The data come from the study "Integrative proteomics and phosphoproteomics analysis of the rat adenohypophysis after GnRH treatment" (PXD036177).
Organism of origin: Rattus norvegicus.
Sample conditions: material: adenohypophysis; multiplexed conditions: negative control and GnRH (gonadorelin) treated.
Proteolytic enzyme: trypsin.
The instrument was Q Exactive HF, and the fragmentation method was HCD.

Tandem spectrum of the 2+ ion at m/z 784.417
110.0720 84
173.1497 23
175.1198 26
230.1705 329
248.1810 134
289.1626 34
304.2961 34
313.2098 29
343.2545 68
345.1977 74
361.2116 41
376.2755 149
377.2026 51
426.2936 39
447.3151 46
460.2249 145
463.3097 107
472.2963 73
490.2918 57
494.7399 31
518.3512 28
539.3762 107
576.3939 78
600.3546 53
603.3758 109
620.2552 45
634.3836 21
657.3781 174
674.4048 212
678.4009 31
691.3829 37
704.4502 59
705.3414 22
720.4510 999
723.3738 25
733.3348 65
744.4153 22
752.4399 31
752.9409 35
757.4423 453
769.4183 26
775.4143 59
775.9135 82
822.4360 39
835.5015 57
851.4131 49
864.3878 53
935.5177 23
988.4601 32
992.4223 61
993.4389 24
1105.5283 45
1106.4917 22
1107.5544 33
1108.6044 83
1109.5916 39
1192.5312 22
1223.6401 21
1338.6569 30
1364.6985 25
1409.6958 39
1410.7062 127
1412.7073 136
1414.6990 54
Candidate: (tmt)-DDC(cam)LMQLSK(tmt), 0.99
Modifications: a TMT 6/10/11-plex tag on the N-terminus, carbamidomethylation on C3 and a TMT 6/10/11-plex tag on K9 | Monoisotopic mass: 1566.8151 Da | Bonds covered: 8 of 8 | Organism: Rattus norvegicus | Neutral mass: 1566.819 Da
Matched peaks:
110.0720 84 = unassigned
173.1497 23 = unassigned
175.1198 26 = unassigned
230.1705 329 = cleaved tag
248.1810 134 = unassigned
289.1626 34 = unassigned
304.2961 34 = unassigned
313.2098 29 = unassigned
343.2545 68 = unassigned
345.1977 74 = b1
361.2116 41 = unassigned
376.2755 149 = y1
377.2026 51 = unassigned
426.2936 39 = unassigned
447.3151 46 = unassigned
460.2249 145 = b2
463.3097 107 = y2
472.2963 73 = unassigned
490.2918 57 = unassigned
494.7399 31 = unassigned
518.3512 28 = unassigned
539.3762 107 = unassigned
576.3939 78 = y3
600.3546 53 = unassigned
603.3758 109 = unassigned
620.2552 45 = b3
634.3836 21 = unassigned
657.3781 174 = unassigned
674.4048 212 = unassigned
678.4009 31 = unassigned
691.3829 37 = unassigned
704.4502 59 = y4
705.3414 22 = a4
720.4510 999 = unassigned
723.3738 25 = unassigned
733.3348 65 = b4
744.4153 22 = unassigned
752.4399 31 = unassigned
752.9409 35 = unassigned
757.4423 453 = unassigned
769.4183 26 = unassigned
775.4143 59 = p-H2O++
775.9135 82 = p-NH3++
822.4360 39 = unassigned
835.5015 57 = y5
851.4131 49 = unassigned
864.3878 53 = b5
935.5177 23 = unassigned
988.4601 32 = unassigned
992.4223 61 = b6
993.4389 24 = unassigned
1105.5283 45 = b7
1106.4917 22 = unassigned
1107.5544 33 = unassigned
1108.6044 83 = y7
1109.5916 39 = unassigned
1192.5312 22 = unassigned
1223.6401 21 = y8
1338.6569 30 = unassigned
1364.6985 25 = unassigned
1409.6958 39 = unassigned
1410.7062 127 = unassigned
1412.7073 136 = unassigned
1414.6990 54 = unassigned
Likely co-fragmented peptide: (tmt)-FSVC(cam)VLGDQQHC(cam)DEAK(tmt) (3+), giving y2 447.3151, y4 691.3829, b4 723.3738, b5 822.4360, y5 851.4131, b6 935.5177